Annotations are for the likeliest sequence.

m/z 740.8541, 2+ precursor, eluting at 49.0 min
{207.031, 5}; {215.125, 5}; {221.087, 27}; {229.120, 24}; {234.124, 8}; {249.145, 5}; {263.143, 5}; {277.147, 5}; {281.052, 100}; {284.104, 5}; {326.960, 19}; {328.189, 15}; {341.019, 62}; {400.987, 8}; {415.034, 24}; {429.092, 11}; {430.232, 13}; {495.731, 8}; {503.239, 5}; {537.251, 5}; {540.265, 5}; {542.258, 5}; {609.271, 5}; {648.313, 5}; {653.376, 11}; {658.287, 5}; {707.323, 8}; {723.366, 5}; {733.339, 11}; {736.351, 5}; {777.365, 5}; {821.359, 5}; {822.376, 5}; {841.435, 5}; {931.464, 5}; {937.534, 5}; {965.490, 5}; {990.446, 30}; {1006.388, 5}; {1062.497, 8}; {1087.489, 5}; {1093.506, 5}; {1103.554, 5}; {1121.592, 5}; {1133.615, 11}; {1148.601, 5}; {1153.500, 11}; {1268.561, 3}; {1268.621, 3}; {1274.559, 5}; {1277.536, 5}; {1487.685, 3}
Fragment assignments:
430.232: y4
707.323: y6
822.376: y7
990.446: y9
495.731: y9^2
1153.500: y10
229.120: b2
328.189: b3
Interpretation: DLVYPADYNPEGK
Estimated probability: 0.99
Next best: nothing close
Modifications: none | Mass error: +3.7 ppm | Cleavages seen: 6 of 12 | Observed mass: 1479.694 Da | Residues the ladder does not order: D1-L2, P5-A6, Y8-N9, P10-K13

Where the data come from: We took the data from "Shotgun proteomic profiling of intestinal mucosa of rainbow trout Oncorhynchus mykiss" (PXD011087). organism=Oncorhynchus mykiss. Sample details: material: posterior intestinal mucosa; treatment: mock exposure (sterile tryptic soya broth); time: 3 days post exposure; extract: FASP tryptic digest. Protein digestion was performed with trypsin. Recorded on TripleTOF 5600.